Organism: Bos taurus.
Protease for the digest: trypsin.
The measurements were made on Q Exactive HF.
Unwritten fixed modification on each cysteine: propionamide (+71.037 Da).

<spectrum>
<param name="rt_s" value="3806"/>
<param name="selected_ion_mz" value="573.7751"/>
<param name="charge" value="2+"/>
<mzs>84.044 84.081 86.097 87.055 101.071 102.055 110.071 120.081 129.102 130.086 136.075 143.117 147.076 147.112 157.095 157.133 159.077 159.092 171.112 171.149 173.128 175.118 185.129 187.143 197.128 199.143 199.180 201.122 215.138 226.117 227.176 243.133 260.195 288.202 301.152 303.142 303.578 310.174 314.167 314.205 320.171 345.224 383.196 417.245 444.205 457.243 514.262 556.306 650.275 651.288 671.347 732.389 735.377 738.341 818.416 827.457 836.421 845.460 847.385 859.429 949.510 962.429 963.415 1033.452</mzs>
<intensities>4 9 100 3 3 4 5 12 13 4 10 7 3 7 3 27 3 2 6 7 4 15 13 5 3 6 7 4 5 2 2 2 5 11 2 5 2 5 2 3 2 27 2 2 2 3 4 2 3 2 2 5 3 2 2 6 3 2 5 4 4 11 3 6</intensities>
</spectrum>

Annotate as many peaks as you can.
* 84.044 = E-H2O immonium
* 84.081 = K-NH3 immonium
* 86.097 = L/I immonium
* 102.055 = E immonium
* 120.081 = F immonium
* 129.102 = y1-H2O
* 130.086 = y1-NH3
* 136.075 = Y immonium
* 147.112 = y1
* 157.133 = a2
* 185.129 = b2
* 310.174 = y2
* 457.243 = y3
* 514.262 = y4
* 847.385 = y7
* 962.429 = y8
* 1033.452 = y9

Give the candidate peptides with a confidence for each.
LADGFEGFYK
Reliability: secure, 99%

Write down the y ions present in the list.
y1, y2, y3, y4, y7, y8 and y9.

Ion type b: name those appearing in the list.
b2.

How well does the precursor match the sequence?
The theoretical m/z is 573.7769, which gives an error of -3.2 ppm.